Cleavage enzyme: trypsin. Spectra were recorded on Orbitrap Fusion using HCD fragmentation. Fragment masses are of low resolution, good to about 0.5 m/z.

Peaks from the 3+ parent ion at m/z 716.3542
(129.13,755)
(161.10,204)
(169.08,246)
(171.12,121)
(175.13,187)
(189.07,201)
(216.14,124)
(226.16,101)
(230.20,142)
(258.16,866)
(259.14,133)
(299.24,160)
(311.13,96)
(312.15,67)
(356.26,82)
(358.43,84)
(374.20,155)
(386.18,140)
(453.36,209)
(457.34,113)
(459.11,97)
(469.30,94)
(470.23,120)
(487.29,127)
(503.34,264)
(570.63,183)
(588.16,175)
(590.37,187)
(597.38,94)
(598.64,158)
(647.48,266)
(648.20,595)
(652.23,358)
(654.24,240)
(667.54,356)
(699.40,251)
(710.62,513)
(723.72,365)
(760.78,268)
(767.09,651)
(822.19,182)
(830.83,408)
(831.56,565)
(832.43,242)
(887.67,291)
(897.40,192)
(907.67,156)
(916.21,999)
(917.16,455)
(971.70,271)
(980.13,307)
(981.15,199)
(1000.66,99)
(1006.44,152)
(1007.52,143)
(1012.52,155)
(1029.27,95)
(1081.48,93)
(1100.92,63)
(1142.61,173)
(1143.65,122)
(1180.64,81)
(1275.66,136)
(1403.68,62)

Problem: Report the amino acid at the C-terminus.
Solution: Residue: alanine (A).

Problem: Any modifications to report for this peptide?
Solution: None.

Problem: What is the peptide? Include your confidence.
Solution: TSQGLQTEQRADLECTKPAA - 99%

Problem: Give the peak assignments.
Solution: 161.10 is y2 | 171.12 is b2-H2O | 189.07 is b2 | 258.16 is y3 | 356.26 is b4-H2O | 374.20 is b4 | 386.18 is y4 | 469.30 is y5-H2O or b5-H2O | 470.23 is b5-NH3 or y5-NH3 | 487.29 is y5 or b5 | 588.16 is y11^2 | 590.37 is y6 | 597.38 is b6-H2O | 652.23 is y12^2 | 699.40 is b7-NH3 | 710.62 is precursor-H2O^3 | 767.09 is y14^2 | 830.83 is y15^2 or b15^2 | 887.67 is y16^2 | 916.21 is y17^2 | 980.13 is y18^2

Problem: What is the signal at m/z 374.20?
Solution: Peak at m/z 374.20, assigned b4: the first 4 residues (TSQG), charge 1+.

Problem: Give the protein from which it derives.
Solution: Complement C3 (C3, P01027), residues 647 to 666.

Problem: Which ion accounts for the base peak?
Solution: Ion y17^2 is the peak at m/z 916.21: the last 17 residues (GLQTEQRADLECTKPAA), charge 2+.